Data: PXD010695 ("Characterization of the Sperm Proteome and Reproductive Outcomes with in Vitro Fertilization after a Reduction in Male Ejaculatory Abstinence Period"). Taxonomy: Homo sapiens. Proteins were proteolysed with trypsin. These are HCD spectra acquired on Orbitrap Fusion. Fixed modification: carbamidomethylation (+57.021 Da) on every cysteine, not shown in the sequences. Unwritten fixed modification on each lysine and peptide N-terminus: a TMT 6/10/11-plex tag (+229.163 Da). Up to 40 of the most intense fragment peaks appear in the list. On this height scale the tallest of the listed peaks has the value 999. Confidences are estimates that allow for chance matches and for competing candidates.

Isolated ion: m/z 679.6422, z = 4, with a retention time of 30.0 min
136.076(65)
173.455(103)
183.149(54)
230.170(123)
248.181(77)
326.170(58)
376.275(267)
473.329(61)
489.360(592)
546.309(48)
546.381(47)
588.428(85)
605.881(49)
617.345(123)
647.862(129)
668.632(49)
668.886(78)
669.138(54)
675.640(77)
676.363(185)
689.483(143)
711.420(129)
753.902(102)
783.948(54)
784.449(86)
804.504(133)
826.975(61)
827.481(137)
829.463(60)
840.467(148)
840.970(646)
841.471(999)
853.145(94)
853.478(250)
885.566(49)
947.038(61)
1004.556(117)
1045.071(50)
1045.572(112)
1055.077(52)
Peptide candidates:
  STQAPLIIRPDSGNPLDTVLK and a sodium ion in place of a proton (+21.982 Da), position not fixed by the fragments - very likely
Taxon: Homo sapiens
Peaks accounted for: {"376.275": "y1 +K", "489.360": "y2 +L", "588.428": "y3 +V", "647.862": "y10 2+", "753.902": "y12 2+ +PD", "546.309": "b3 +STQ", "617.345": "b4 +A", "827.481": "b6 +PL", "711.420": "b11 2+", "840.467": "b14 2+ +SGN", "230.170": "cleaved tag"}